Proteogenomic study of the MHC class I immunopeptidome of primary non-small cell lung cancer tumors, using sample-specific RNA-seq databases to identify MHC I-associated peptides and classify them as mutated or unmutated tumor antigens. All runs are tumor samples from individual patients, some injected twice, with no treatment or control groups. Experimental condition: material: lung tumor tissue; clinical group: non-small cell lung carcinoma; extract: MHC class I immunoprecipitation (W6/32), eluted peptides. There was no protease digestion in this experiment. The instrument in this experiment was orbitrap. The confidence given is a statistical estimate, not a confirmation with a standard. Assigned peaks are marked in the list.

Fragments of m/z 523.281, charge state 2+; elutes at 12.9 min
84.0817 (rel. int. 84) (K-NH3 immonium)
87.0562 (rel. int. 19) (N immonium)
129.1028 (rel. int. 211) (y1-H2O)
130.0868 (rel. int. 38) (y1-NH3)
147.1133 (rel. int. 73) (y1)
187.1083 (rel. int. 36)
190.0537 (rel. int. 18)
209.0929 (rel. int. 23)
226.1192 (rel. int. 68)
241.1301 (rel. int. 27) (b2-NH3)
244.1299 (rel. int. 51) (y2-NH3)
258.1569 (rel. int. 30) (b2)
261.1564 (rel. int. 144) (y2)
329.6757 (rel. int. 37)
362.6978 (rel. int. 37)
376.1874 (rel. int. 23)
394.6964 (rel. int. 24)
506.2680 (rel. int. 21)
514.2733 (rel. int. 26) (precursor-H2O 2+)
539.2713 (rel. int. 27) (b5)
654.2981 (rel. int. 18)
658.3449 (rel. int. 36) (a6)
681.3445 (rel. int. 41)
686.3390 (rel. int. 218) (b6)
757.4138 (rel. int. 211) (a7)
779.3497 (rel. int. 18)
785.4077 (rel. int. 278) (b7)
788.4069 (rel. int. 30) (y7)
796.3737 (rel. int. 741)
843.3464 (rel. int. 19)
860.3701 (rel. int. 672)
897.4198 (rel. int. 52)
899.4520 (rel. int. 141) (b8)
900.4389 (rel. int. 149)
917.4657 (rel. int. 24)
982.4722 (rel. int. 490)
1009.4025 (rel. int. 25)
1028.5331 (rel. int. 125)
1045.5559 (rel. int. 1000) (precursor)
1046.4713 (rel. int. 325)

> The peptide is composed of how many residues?
9 residues.

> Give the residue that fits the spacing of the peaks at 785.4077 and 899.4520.
The distance between the peaks is 114.0443, which fits the residue mass of asparagine (N), 114.0429.

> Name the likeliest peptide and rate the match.
  TRHGSFVNK, probability 0.99

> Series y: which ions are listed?
y1, y2 and y7.

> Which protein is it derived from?
SHC-transforming protein 1 (SHC1, P29353), residues 135 to 143.